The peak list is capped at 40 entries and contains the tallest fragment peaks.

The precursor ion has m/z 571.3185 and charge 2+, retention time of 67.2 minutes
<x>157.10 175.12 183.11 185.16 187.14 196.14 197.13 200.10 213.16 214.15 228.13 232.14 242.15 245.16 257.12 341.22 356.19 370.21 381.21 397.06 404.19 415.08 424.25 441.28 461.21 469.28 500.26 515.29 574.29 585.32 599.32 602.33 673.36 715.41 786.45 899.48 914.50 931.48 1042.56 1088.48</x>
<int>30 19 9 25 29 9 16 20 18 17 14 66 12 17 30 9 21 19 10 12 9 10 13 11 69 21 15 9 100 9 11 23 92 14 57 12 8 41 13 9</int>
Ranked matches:
* VGAQLVIGGDGR: 99%
PTMs: none; Formula: C48H84N16O16; Calculated monoisotopic mass: 1140.6251 Da; Share of listed intensity explained: 72%; Bonds covered: 10 of 11; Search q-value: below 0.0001; Organism: Ruegeria pomeroyi; Order not shown by the fragments: G9-D10
Annotated peaks:
574.29: y6
673.36: y7
461.21: y5
232.14: y2
786.45: y8
157.10: b2
257.12: internal GAQ
185.16: internal LV-CO
356.19: b4
469.28: b5
200.10: internal AQ
175.12: y1
370.21: internal GAQL
213.16: internal LV
214.15: internal QL-CO
228.13: b3
1042.56: y11
242.15: internal QL
441.28: a5
404.19: y4
341.22: internal QLV
914.50: y9

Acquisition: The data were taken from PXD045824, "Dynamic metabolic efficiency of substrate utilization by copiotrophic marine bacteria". The study's record names Alteromonas macleodii and Ruegeria pomeroyi DSS-3. Sample details: strain: DSS-3; material: cells; medium: acetate. Digestion: trypsin. Acquisition instrument: Orbitrap Fusion.